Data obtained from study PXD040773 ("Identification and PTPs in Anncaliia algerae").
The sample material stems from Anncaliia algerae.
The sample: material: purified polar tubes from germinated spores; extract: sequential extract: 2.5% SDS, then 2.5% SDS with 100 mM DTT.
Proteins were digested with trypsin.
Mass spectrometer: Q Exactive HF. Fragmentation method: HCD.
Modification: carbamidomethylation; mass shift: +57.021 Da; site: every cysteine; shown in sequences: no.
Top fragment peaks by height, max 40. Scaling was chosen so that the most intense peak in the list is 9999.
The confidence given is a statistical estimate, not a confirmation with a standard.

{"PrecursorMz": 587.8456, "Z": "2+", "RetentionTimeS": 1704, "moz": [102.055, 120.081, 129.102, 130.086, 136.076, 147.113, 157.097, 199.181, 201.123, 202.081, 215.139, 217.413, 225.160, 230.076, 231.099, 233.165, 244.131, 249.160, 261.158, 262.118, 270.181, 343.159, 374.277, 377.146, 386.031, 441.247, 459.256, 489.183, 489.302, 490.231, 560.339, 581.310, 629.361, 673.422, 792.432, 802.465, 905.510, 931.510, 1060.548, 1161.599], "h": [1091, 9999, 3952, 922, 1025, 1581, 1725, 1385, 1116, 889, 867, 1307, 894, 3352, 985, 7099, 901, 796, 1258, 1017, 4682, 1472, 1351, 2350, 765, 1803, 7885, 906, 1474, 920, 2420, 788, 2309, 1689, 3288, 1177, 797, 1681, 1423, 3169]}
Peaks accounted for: y_1+ 147.113, y_5+ 459.256, y_7+ 629.361, y_8+ 792.432, y_9+ 905.510, b_2+ 157.097, b_3+ 270.181, y_1-NH3+ 130.086, y_5-H2O+ 441.247, a_2+ 129.102, imm. Y 136.076
Top candidate: GVILYGLPGTGK
P(correct): 0.98
Other contenders: none in contention
Formula: C55H91N13O15; Intensity explained: 35%; Bonds covered: 6 of 11; Protein: AAA+ ATPase domain-containing protein (H312_00423, A0A059F5C6); Protein positions: 202-213; Species: Anncaliia algerae; Neutral mass: 1173.677 Da; Order taken from the database: G1-V2, G6-L7, P8-G11